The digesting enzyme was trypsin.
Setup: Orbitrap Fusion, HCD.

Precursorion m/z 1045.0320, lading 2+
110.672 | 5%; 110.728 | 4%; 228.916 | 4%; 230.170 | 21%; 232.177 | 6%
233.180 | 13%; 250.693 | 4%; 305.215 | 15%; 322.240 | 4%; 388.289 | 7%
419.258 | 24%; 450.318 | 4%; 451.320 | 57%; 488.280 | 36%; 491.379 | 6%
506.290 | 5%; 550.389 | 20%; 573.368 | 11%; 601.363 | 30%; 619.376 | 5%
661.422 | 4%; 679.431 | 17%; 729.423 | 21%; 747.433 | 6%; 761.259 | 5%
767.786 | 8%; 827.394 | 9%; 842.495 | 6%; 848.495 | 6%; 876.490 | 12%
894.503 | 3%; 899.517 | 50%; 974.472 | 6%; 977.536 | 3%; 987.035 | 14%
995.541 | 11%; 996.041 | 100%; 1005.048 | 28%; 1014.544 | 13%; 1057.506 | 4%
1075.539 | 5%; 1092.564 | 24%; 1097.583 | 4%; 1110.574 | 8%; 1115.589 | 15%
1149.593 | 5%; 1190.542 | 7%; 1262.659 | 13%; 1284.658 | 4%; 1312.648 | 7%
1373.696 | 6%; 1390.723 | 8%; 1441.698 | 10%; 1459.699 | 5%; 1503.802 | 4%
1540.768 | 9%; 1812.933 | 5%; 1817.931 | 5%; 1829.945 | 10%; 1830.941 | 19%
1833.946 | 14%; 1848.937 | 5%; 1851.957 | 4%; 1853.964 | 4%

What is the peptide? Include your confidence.
[TMTpro]-NS[Phospho]IQFTDGYEVK[TMTpro] [99%]

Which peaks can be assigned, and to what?
996.041 prec-H3PO4 2+ | 451.320 y1 | 899.517 y5 | 488.280 b2-H3PO4 | 601.363 b3-H3PO4 | 419.258 b1 | 1092.564 b7-H3PO4 | 729.423 b4-H3PO4 | 550.389 y2 | 679.431 y3 | 305.215 tag ion | 1115.589 y7 | 1262.659 y8 | 1014.544 y6 | 876.490 b5-H3PO4 | 1441.698 b10-H3PO4 | 827.394 b4 | 1540.768 b11-H3PO4 | 1390.723 y9 | 1312.648 b9-H3PO4 | 1190.542 b7 | 1373.696 y9-NH3 | 842.495 y4 | 974.472 b5 | 1149.593 b8-H3PO4 | 1503.802 y10 | 1097.583 y7-H2O | 661.422 y3-H2O | 1057.506 b6-H2O | 977.536 b6-H3PO4

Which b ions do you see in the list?
b1, b4, b5 and b7.

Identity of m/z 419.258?
m/z 419.258: b1, the first residue (N), charge 1+.

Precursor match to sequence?
Theoretical m/z = 1045.0286, thus error = +3.3 ppm.

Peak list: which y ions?
y1, y2, y3, y4, y5, y6, y7, y8, y9 and y10.